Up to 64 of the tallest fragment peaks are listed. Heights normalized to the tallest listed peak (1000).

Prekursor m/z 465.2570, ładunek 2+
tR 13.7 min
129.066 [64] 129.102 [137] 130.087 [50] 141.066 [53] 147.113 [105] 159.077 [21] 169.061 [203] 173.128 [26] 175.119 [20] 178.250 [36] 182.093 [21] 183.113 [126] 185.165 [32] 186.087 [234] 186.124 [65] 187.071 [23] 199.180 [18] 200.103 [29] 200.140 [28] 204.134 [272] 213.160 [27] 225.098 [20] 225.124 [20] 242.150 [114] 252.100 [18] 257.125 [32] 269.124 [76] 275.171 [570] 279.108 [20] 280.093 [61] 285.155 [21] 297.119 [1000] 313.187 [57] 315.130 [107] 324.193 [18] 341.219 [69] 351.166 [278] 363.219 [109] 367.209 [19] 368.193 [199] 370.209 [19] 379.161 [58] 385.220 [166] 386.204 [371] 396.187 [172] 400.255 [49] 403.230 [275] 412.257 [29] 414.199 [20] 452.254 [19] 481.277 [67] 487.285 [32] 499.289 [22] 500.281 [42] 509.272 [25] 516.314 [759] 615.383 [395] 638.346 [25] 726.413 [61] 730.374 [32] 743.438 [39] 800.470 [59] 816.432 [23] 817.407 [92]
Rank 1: EGQVLQAGK (99%)
Modified residues: none; Formula: C39H68N12O14; Monoisotopic mass: 928.4978 Da; Error: +1.8 ppm; Matched intensity: 78%; Backbone bonds with an ion: 8 of 8; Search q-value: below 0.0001; Residues the ladder does not order: none
Ion assignments: 147.113 -> y1 | 204.134 -> y2 | 275.171 -> y3 | 403.230 -> y4 | 516.314 -> y5 | 615.383 -> y6 | 743.438 -> y7 | 800.470 -> y8 | 187.071 -> b2 | 315.130 -> b3 | 414.199 -> b4 | 129.102 -> y1-H2O | 130.087 -> y1-NH3 | 186.124 -> y2-H2O | 385.220 -> y4-H2O | 386.204 -> y4-NH3 | 499.289 -> y5-NH3 | 726.413 -> y7-NH3 | 169.061 -> b2-H2O | 297.119 -> b3-H2O | 396.187 -> b4-H2O | 509.272 -> b5-H2O | 159.077 -> a2 | 129.066 -> AG internal | 185.165 -> VL-CO internal | 186.087 -> GQ internal | 200.103 -> QA internal | 213.160 -> VL internal | 242.150 -> LQ internal | 257.125 -> QAG internal | 285.155 -> GQV internal | 313.187 -> LQA internal | 341.219 -> QVL internal | 370.209 -> LQAG internal | 412.257 -> VLQA internal
Another precursor seems to contribute: ISNESPVGK [z=2] - 400.255 -> y4 | 487.285 -> y5 | 730.374 -> y7 | 817.407 -> y8

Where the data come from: In terms of species, the sample is from Moorella thermoacetica ATCC 39073. Conditions of this sample: strain: ATCC 39073. Protein cleavage by trypsin. MS2 spectra: HCD, acquired on Orbitrap Fusion Lumos.